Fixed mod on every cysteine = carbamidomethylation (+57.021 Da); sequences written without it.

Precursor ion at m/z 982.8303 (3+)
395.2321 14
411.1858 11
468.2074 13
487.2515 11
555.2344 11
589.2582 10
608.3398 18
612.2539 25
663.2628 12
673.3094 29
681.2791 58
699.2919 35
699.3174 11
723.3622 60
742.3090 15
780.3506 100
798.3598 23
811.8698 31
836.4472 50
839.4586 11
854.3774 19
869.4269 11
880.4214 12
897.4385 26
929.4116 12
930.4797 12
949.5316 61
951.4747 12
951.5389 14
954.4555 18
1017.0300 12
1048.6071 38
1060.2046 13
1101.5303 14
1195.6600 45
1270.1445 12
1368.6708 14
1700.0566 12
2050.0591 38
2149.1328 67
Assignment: (-17.03)-QIDAGSGSVVGVNNNNEIFVLIDNVFTK, probability 0.99
Mods: cyclisation to pyroglutamate on the N-terminus
Molecular formula: C130H204N34O44
Precursor error: -2.7 ppm
Backbone bonds with an ion: 15 of 27
Measured neutral mass: 2945.469 Da
Order not fixed by the main ion series: Q1-A4, V12-I18, N24-V25, F26-K28
Assigned peaks: 395.2321 = y3, 411.1858 = b4, 468.2074 = b5, 555.2344 = b6, 608.3398 = y5, 612.2539 = b7, 681.2791 = b8-H2O, 699.2919 = b8, 723.3622 = y6, 780.3506 = b9-H2O, 798.3598 = b9, 836.4472 = y7, 897.4385 = b10, 949.5316 = y8, 954.4555 = b11, 1017.0300 = y18-NH3^2, 1048.6071 = y9, 1195.6600 = y10, 2050.0591 = y18, 2149.1328 = y19

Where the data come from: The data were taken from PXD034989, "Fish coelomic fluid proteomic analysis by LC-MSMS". Cleaved with trypsin. Spectra from timsTOF Pro.